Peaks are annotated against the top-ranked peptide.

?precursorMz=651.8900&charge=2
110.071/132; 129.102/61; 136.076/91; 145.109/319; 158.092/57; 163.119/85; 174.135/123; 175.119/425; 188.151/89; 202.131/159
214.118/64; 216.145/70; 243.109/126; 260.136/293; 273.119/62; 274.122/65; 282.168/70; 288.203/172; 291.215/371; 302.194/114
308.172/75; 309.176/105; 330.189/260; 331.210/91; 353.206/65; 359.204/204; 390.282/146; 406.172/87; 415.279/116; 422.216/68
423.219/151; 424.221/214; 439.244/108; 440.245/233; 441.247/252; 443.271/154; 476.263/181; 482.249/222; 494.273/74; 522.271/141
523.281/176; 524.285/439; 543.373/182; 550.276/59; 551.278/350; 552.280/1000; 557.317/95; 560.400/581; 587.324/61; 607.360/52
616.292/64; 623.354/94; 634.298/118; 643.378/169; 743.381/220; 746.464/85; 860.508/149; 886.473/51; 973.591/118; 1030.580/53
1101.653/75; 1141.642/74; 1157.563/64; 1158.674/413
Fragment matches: 291.215 y1, 560.400 y3, 746.464 y5, 860.508 y6, 973.591 y7, 1101.653 y8, 202.131 b1, 330.189 b2, 443.271 b3, 557.317 b4, 743.381 b6, 543.373 y3-NH3, 174.135 a1, 302.194 a2, 415.279 a3, 643.378 prec-NH3(2+), 145.109 whole tag
Best hit: (itraq4)-GQLNADLRK(itraq4)
Match probability: 99%
Calculated mass: 1301.7659 Da | Precursor error: -0.4 ppm | Explained intensity: 31% | Backbone bonds with an ion: 6 of 8 | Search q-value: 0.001 | Neutral mass: 1301.765 Da

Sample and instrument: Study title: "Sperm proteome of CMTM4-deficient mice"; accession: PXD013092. Sample: Mus musculus. Sample conditions: material: sperm; itraq mix: Cmtm4 knockout and wild type. The protease used was trypsin. MS used: Q Exactive.